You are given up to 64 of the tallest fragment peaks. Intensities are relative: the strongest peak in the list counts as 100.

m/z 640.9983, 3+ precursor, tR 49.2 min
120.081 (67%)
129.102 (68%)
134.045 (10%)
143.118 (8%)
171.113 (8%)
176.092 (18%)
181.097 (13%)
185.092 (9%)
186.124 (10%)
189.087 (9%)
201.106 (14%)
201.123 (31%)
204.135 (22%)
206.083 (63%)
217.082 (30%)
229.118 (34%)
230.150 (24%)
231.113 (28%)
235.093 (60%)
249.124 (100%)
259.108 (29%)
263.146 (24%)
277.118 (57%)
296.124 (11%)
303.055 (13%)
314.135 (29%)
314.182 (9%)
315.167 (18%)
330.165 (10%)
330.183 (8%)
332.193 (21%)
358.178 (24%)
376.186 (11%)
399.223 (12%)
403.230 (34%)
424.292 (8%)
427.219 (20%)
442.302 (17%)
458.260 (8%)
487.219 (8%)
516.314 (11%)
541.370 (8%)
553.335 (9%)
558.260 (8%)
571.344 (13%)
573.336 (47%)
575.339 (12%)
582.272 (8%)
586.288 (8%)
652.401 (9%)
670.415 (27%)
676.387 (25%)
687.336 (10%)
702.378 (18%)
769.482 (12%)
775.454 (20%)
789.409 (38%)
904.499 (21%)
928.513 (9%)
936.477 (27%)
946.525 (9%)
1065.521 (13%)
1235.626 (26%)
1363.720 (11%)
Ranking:
* MPSEIKGLEFSEGLAQGK: 0.99
Molecular formula: C84H137N21O28S
Calculated monoisotopic mass: 1919.9663 Da
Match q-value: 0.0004
Observed mass: 1919.973 Da
Assignments: Imm-F at 120.081; y1-H2O at 129.102; y2-H2O at 186.124; a2 at 201.106; y2 at 204.135; PSE-H2O internal at 296.124; PSE internal at 314.135; y3-H2O at 314.182; y3-NH3 at 315.167; SEI internal at 330.165; y3 at 332.193; y4 at 403.230; PSEI internal at 427.219; SEIK internal at 458.260; y5 at 516.314; b5 at 558.260; y6 at 573.336; y7 at 702.378; y8 at 789.409; y9 at 936.477; y10 at 1065.521; y12 at 1235.626; y13 at 1363.720

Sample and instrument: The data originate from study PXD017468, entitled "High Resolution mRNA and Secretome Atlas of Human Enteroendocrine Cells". The analysed material came from Homo sapiens. Recorded for this sample: material: organoid conditioned medium; treatment: forskolin; dose: 10 µM; time: 24 h secretion after 5 days differentiation; extract: 10 kDa filtrate, endogenous peptides. Protein cleavage by trypsin. Mass spectrometer: Q Exactive HF. Fragmentation method: HCD.